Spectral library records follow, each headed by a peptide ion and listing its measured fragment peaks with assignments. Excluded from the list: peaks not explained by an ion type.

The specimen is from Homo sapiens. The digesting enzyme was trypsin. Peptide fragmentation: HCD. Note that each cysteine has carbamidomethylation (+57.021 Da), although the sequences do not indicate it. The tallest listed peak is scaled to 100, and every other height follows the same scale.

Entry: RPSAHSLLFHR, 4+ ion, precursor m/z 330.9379
110.07	100	imm H
112.09	11	imm R-NH3
120.08	77	imm F
156.59	10	y2 2+
158.09	6	y1-NH3
173.13	27	int SL-CO
175.12	52	y1
201.12	12	int SL
225.10	5	int HS
230.13	4	y3 2+
254.16	7	b2
275.15	19	b5 2+
285.13	5	int FH
294.17	5	y2-H2O
309.66	25	b6-H2O 2+
312.18	40	y2
318.66	29	b6 2+
323.18	5	b3-H2O
341.19	9	b3
366.20	9	b7-H2O 2+
375.20	9	b7 2+
384.24	27	a4
412.23	23	b4
431.75	14	b8 2+
459.25	34	y3
549.29	7	b5
572.33	21	y4
618.31	5	b6-H2O
636.32	7	b6
772.45	7	y6
Est. probability: 0.99

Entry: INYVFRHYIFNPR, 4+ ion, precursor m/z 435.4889
110.07	10	imm H
120.08	52	imm F
136.08	88	imm Y
175.12	22	y1
228.14	9	b2
250.12	50	int NY-CO
255.15	27	y2-NH3
272.17	41	y2
278.12	10	int NY
386.22	19	y3
465.75	8	b7 2+
504.61	10	y11 3+
522.27	11	b12 3+
533.29	100	y4
625.34	65	y9 2+
646.37	28	y5
674.87	87	y10 2+
756.40	15	y11 2+
756.91	16	y11 2+ isotope
809.43	13	y6
930.51	9	b7
946.50	9	y7
Est. probability: 0.99

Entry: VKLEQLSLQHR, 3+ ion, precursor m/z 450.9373
110.07	3	imm H
173.13	6	int LS-CO
175.12	32	y1
201.12	6	int LS
215.14	15	int LE-CO
228.17	13	b2
240.10	5	int EQ-H2O
243.14	16	int LE
258.11	8	int EQ
277.17	7	y4 2+
312.18	30	y2
320.68	11	y5 2+
341.26	3	b3
371.19	21	int LEQ
377.22	6	y6 2+
417.91	15	y10 3+
422.23	6	y3-H2O
423.21	8	y3-NH3
432.25	11	y7-H2O 2+
432.74	22	y7-NH3 2+
440.24	59	y3
441.25	15	y7 2+
470.30	3	b4
484.28	3	int LEQL
496.77	16	y8-H2O 2+
499.29	6	int KLEQ
505.78	17	y8 2+
536.30	5	y4-NH3
553.32	56	y4
553.81	9	y9-NH3 2+
562.32	41	y9 2+
581.33	8	b5-NH3
598.36	15	b5
617.36	3	y10-H2O 2+
617.85	7	y10-NH3 2+
623.33	9	y5-NH3
626.37	39	y10 2+
640.36	100	y5
711.45	7	b6
753.44	38	y6
798.48	8	b7
864.48	9	y7-NH3
881.50	21	y7
1010.54	11	y8
1123.62	3	y9
Est. probability: 0.99

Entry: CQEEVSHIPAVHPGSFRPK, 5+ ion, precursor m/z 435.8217
226.15	11	y2-H2O
263.49	13	y7 3+
268.16	11	int PAV
289.10	17	b2
338.18	15	int SHI
385.72	11	y7-H2O 2+
394.72	77	y7 2+
398.22	22	y11 3+
405.23	30	int PAVH
418.14	12	b3
426.67	10	b7-H2O 2+
463.25	15	y8 2+
510.61	10	y14 3+
545.28	12	int PGSFR
547.18	12	b4
596.83	50	y11 2+
634.37	25	y5
672.35	20	y18 3+
691.39	72	y6
788.44	100	y7
983.42	11	b8
Est. probability: 0.99

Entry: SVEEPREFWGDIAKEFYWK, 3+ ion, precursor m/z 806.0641
187.11	66	b2
286.14	15	int GDI
333.19	48	y2
496.26	18	y3
754.35	15	y5-H2O
772.37	57	y5
900.46	20	y6
971.50	42	y7
974.46	38	b8
986.51	42	y15 2+
1084.60	14	y8
1115.53	15	y17 2+
1256.62	15	y10
1332.58	100	b11
1516.70	19	b13
Est. probability: 0.99

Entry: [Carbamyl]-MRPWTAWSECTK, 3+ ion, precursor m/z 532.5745
129.10	5	y1-H2O
133.04	5	imm C(cam)
147.11	5	y1
159.09	95	imm W
217.08	4	int SE
248.16	11	y2
284.14	10	int PW
307.65	9	b4 2+
314.13	16	b2-NH3
331.15	17	b2
349.16	9	b5-H2O 2+
358.17	17	b5 2+
384.68	10	b6-H2O 2+
397.16	28	y6-NH3 2+
405.68	4	y6 2+
408.19	26	y3
519.22	5	y4-H2O
537.23	22	y4
614.29	23	b4
624.27	100	y5
687.34	6	a5
697.33	29	b5-H2O
715.33	40	b5
758.37	28	a6
786.37	77	b6
810.35	91	y6
881.38	29	y7
Est. probability: 0.99